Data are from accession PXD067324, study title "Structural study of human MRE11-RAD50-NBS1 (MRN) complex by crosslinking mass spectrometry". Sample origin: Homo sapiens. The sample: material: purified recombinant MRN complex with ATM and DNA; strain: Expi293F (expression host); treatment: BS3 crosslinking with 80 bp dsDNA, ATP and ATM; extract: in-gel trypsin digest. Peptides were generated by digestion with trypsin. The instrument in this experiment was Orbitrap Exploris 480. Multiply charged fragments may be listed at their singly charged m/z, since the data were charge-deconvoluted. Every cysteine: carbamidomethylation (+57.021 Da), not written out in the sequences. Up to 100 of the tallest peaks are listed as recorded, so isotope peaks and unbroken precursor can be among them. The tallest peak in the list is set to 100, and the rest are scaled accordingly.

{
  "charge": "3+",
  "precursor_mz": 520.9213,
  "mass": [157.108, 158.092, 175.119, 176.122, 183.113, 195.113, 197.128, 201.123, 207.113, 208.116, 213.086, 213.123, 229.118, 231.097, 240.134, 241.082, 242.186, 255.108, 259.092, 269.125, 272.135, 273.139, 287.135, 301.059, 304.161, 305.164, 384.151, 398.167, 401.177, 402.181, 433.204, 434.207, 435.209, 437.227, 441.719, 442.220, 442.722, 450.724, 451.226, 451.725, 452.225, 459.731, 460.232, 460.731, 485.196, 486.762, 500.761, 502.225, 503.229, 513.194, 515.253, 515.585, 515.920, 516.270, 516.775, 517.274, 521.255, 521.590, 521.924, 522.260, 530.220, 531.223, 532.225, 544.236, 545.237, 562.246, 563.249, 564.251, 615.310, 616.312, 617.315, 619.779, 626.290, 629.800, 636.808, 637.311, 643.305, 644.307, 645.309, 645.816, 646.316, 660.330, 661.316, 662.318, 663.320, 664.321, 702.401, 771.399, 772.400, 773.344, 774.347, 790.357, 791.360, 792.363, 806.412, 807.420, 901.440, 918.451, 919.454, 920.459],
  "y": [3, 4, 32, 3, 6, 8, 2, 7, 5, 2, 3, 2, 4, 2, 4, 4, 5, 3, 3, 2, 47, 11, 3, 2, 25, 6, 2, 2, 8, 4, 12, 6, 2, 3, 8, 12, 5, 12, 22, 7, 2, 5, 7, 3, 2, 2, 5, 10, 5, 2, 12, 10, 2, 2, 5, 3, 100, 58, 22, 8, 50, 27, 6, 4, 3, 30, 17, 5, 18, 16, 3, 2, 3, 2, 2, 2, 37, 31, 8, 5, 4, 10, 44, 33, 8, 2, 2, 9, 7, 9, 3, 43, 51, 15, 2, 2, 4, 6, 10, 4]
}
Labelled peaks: y(1) +R 175.119, y(2) +E 304.161, y(3) +E 433.204, y(4) +E 562.246, y(5) +V 661.316, y(6) +E 790.357, y(7) +K 918.451, y(7)^2+ 459.731, y(8)^2+ +L 516.270, b(2) +RN(+0.98) 272.135, b(3) +E 401.177, b(4) +E 530.220, b(5) +L 643.305, b(6) +K 771.399, b(7)^2+ +E 450.724, y(1)-18 157.108, y(1)-17 158.092, y(2)-17 287.135, y(4)-18 544.236, b(2)-17 255.108, b(3)-17 384.151, b(4)-17 513.194, b(7)-18^2+ 441.719, a(4) 502.225, a(5) 615.310, internal EV-28 201.123, internal EV 229.118, internal EE-28 231.097, internal EE-18 241.082, internal LK 242.186, internal EE 259.092, y(1) isotope 176.122, b(2) isotope 273.139, y(2) isotope 305.164, b(3) isotope 402.181, y(3) isotope 434.207, y(3) 2nd isotope 435.209, a(4) isotope 503.229, b(4) isotope 531.223, b(4) 2nd isotope 532.225, y(4)-18 isotope 545.237, y(4) isotope 563.249, y(4) 2nd isotope 564.251, b(5) isotope 644.307, b(5) 2nd isotope 645.309, b(5) 3rd isotope 646.316, y(5) isotope 662.318, y(5) 2nd isotope 663.320, y(5) 3rd isotope 664.321, b(6) isotope 772.400
Match: RN(+0.98)EELKEVEEER
Chance of being right: 99%
Also possible: none found
Precursor error: -0.4 ppm
Protein match: DNA repair protein RAD50 (RAD50, Q92878)
Protein positions: 1027-1038
Precursor neutral mass: 1559.742 Da